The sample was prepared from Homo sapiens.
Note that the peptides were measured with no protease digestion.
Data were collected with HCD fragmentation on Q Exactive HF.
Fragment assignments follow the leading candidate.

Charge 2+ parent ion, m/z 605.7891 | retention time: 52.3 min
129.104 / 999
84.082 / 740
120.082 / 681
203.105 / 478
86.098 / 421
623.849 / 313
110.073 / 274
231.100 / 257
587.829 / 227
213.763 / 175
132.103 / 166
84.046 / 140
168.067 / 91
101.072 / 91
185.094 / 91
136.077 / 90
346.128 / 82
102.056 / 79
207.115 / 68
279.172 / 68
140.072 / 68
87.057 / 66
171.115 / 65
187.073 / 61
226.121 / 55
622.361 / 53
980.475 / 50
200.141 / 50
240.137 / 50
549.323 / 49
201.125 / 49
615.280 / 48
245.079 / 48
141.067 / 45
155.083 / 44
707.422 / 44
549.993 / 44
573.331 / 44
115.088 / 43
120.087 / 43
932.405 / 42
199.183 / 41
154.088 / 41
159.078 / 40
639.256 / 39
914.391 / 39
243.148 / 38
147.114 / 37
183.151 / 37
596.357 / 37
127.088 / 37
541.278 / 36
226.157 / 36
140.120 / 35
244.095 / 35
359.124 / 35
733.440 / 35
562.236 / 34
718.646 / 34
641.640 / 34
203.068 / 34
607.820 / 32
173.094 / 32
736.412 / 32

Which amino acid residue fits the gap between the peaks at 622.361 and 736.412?
gap=114.051; residue=asparagine (N); residue mass=114.043

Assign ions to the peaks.
132.103 is y1 +L, 279.172 is y2 +F, 622.361 is y5 +KQS, 736.412 is y6 +N, 980.475 is y8 +DE, 231.100 is b2 +TE, 346.128 is b3 +D, 932.405 is b8, 914.391 is b8-18, 203.105 is a2, 359.124 is internal DEN, 84.046 is Imm-E-18, 84.082 is Imm-K-17, 86.098 is Imm-L/I, 87.057 is Imm-N, 101.072 is Imm-Q, 102.056 is Imm-E, 120.082 is Imm-F

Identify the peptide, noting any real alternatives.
{"TEDENKQSFL": 0.99}